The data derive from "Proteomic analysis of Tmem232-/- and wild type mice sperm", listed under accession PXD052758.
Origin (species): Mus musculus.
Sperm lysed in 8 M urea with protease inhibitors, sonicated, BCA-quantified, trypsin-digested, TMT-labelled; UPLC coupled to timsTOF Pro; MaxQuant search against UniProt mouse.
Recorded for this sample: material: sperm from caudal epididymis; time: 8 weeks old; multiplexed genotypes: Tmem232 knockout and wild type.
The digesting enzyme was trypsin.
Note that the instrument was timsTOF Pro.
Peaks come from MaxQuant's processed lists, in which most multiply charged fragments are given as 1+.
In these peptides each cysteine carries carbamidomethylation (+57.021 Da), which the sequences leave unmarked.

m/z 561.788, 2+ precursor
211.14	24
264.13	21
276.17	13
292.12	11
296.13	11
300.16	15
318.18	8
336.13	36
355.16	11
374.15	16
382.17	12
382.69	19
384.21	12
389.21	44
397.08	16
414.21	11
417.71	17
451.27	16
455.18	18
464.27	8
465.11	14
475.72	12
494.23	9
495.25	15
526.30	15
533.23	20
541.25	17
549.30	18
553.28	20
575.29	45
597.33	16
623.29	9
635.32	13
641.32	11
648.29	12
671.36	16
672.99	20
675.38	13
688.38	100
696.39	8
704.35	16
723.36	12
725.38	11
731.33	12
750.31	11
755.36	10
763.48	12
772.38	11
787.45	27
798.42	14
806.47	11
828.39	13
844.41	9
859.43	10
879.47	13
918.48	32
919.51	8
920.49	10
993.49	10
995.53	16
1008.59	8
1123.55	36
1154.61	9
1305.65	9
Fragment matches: 389.21: y3; 575.29: y4; 688.38: y5; 787.45: y6; 918.48: y7; 336.13: b3; 671.36: y5-NH3; 553.28: prec-NH3 2+
Candidate sequences:
  GFMVLWNQK: secure
Modified residues: none
Molecular formula: C53H79N13O12S
Monoisotopic mass: 1121.5692 Da
Share of listed intensity explained: 30%
Bond coverage: 5 of 8
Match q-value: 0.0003
Neutral mass: 1121.561 Da